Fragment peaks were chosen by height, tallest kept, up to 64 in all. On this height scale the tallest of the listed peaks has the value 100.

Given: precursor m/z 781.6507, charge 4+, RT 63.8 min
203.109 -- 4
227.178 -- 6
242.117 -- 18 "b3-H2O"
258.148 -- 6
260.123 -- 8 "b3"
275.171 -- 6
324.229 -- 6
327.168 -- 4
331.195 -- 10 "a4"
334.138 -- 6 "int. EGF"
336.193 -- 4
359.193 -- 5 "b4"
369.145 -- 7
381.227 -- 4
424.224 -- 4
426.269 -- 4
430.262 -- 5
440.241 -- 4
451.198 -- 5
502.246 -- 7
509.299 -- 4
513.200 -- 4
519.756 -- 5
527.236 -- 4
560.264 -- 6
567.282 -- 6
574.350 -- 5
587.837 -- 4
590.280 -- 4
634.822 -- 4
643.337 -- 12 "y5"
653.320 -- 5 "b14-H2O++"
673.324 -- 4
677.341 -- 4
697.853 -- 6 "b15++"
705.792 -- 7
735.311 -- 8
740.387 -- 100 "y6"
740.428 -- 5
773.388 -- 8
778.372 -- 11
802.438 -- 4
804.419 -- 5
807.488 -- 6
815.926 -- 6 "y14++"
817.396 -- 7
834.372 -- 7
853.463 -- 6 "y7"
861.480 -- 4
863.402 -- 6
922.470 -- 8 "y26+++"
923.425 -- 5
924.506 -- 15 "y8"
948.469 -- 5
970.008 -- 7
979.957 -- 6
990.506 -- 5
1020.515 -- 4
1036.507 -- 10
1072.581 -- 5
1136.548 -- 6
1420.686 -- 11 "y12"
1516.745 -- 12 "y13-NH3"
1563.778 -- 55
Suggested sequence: TTGVVLDAGDGVTHAVPIYEGFAIPHSIMR
Match confidence: 90%
Mods: none
Chemical formula: C140H219N37O42S
Monoisotopic mass: 3122.5859 Da
Bond coverage: 9 of 29
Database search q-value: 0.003
Neutral mass: 3122.574 Da

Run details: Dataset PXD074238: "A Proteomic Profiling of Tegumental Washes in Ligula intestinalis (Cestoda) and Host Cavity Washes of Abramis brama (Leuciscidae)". The study characterises the host–parasite interface between Ligula intestinalis plerocercoids and their fish host, the common bream. Proteomes of tegumental washes from the parasite surface and of body cavity washes from infected and uninfected bream were compared, with each sample run in duplicate. Conditions of this sample: extract: PBS wash with protease inhibitors. The proteins underwent trypsin digestion. The mass spectrometer was timsTOF Pro.